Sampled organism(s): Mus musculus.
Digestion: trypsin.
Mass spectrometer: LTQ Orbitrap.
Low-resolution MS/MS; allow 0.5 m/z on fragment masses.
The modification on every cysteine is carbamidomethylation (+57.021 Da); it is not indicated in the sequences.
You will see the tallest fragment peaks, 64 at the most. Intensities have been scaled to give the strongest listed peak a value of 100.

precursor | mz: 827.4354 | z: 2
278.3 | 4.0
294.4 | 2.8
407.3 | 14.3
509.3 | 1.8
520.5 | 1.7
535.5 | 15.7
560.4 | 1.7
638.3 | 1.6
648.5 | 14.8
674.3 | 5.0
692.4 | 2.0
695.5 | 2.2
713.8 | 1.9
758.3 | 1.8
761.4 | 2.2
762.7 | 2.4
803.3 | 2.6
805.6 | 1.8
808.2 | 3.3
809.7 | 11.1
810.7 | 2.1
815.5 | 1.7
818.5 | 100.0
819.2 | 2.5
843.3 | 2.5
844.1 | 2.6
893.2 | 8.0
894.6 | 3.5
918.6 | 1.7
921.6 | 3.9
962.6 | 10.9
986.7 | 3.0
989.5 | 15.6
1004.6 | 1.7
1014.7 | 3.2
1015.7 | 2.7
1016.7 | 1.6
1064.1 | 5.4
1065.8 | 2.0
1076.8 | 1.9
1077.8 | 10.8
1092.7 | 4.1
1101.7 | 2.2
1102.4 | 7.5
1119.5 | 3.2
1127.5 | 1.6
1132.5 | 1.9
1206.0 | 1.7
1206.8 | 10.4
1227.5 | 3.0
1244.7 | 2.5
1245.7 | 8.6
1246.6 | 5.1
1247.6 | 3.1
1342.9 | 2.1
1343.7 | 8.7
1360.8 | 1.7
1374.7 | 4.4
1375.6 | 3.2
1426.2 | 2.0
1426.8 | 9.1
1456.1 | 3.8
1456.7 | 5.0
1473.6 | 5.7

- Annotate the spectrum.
  294.4 is y2, 407.3 is y3, 535.5 is y4, 648.5 is y5, 962.6 is y7, 1077.8 is y8, 1206.8 is y9, 1426.8 is y11, 692.4 is b6, 1119.5 is b9, 1360.8 is b11, 674.3 is b6-H2O, 803.3 is b7-NH3, 989.5 is b8-NH3, 1101.7 is b9-H2O, 1102.4 is b9-NH3, 1342.9 is b11-H2O, 1343.7 is b11-NH3, 1456.7 is b12-NH3, 818.5 is prec-H2O(2+)

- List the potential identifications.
  QVGYEDQWLQLLR(+6) - very high

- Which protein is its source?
  Multifunctional procollagen lysine hydroxylase and glycosyltransferase LH3 (Plod3, Q9R0E1), residues 619 to 631.

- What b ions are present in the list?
  b6, b9 and b11.